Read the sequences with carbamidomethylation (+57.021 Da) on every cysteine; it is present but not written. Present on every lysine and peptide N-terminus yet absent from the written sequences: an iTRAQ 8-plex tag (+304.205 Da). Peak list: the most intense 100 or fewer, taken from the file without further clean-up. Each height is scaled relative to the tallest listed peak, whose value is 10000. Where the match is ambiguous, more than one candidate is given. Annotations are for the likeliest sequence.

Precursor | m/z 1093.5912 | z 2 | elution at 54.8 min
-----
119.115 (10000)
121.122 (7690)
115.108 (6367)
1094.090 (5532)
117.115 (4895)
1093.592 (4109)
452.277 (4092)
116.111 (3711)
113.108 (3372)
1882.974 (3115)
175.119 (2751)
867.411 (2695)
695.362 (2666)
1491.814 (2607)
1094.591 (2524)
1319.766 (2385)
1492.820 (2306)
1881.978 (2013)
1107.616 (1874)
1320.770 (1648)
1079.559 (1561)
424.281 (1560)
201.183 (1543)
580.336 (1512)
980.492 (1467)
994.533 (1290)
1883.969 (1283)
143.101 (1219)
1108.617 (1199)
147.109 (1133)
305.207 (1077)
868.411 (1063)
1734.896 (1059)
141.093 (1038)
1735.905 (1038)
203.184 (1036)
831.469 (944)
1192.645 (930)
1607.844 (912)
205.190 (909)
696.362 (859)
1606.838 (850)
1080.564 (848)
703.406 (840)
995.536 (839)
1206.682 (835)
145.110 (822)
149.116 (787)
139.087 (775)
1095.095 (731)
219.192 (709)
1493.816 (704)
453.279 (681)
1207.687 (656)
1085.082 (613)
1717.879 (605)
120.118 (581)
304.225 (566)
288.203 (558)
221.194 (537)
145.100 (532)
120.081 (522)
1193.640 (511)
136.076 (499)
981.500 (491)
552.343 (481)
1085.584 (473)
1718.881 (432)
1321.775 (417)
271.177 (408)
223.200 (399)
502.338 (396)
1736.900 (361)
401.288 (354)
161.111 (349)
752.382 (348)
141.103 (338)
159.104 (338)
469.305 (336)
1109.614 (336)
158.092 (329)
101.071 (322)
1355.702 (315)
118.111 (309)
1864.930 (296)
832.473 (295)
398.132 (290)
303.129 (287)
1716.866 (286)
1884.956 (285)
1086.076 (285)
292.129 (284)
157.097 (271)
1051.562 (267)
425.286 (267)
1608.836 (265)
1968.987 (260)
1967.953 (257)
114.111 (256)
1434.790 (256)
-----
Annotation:
175.119,y(1)+
288.203,y(2)+
401.288,y(3)+
502.338,y(4)+
703.406,y(6)+
831.469,y(7)+
994.533,y(8)+
1107.616,y(9)+
1206.682,y(10)+
1319.766,y(11)+
1434.790,y(12)+
1491.814,y(13)+
1606.838,y(14)+
1734.896,y(15)+
452.277,b(1)+
580.336,b(2)+
695.362,b(3)+
752.382,b(4)+
867.411,b(5)+
980.492,b(6)+
1079.559,b(7)+
1192.645,b(8)+
1355.702,b(9)+
158.092,y(1)-NH3+
271.177,y(2)-NH3+
1716.866,y(15)-H2O+
1717.879,y(15)-NH3+
1881.978,b(14)-NH3+
424.281,a(1)+
552.343,a(2)+
1051.562,a(7)+
1085.082,precursor-NH3++
1093.592,precursor++
292.129,internal-YQ
303.129,internal-SNT
101.071,imm. Q
136.076,imm. Y
113.108,tag reporter
114.111,tag reporter
115.108,tag reporter
116.111,tag reporter
117.115,tag reporter
118.111,tag reporter
119.115,tag reporter
120.118,tag reporter
121.122,tag reporter
425.286,a(1)+ M+1
453.279,b(1)+ M+1
696.362,b(3)+ M+1
832.473,y(7)+ M+1
868.411,b(5)+ M+1
981.500,b(6)+ M+1
995.536,y(8)+ M+1
1080.564,b(7)+ M+1
1085.584,precursor-NH3++ M+1
1086.076,precursor-NH3++ M+2
1094.090,precursor++ M+1
1094.591,precursor++ M+2
1095.095,precursor++ M+3
1108.617,y(9)+ M+1
1109.614,y(9)+ M+2
1193.640,b(8)+ M+1
1207.687,y(10)+ M+1
1320.770,y(11)+ M+1
1321.775,y(11)+ M+2
1492.820,y(13)+ M+1
1493.816,y(13)+ M+2
1607.844,y(14)+ M+1
1608.836,y(14)+ M+2
1718.881,y(15)-NH3+ M+1
1735.905,y(15)+ M+1
1736.900,y(15)+ M+2
1882.974,b(14)-NH3+ M+1
1883.969,b(14)-NH3+ M+2
1884.956,b(14)-NH3+ M+3
Best hit: FQDGDLVLYQSNTILR, 0.99
Formula: C91[13C]7H156N25[15N]O30; Calculated monoisotopic mass: 2185.1686 Da; Precursor error: -0.3 ppm; Share of listed intensity explained: 87%; Cleavages seen: 14 of 15; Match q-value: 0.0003; Precursor neutral mass: 2185.168 Da; Stretches of unproven order: S11-N12

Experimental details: Proteolysis was carried out with trypsin. The data come from Q Exactive.